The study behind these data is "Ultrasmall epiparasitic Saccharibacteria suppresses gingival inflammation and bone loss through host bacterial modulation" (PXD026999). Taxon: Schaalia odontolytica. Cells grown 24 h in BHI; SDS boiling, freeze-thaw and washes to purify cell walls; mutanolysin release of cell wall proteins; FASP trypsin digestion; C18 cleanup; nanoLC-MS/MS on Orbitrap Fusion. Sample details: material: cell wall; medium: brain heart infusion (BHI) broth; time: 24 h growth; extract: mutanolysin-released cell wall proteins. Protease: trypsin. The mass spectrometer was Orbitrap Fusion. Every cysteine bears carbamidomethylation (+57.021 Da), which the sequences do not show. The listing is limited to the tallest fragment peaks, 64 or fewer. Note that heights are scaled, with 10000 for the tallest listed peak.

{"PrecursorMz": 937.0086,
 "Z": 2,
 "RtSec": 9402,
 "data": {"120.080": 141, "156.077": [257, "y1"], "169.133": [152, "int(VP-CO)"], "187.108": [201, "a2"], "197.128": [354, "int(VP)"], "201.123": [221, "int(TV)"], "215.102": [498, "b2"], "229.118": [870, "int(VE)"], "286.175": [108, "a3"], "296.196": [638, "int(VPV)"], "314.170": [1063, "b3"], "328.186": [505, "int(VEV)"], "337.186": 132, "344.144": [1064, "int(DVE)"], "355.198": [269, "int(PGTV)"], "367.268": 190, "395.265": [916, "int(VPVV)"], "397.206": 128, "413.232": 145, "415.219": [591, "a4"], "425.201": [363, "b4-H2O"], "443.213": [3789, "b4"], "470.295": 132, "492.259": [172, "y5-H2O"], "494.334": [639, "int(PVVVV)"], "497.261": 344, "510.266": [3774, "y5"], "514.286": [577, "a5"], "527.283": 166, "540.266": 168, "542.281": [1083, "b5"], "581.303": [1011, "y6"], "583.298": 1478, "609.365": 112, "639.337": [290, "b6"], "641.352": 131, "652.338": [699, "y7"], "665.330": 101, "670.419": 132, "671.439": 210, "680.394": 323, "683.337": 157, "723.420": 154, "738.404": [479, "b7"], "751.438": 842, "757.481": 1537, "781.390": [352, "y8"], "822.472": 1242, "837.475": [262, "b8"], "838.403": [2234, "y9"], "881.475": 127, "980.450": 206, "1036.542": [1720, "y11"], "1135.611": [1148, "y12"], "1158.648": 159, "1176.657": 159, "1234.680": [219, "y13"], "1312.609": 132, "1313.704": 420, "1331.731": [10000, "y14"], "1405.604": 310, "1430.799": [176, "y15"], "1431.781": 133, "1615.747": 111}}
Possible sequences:
#1 VDVEVPVVVVGEAAPGTVH (99%)
Protein match: Large ribosomal subunit protein bL25 (rplY, A0A0V8RS56)
Taxon: Schaalia odontolytica
Observed mass: 1872.003 Da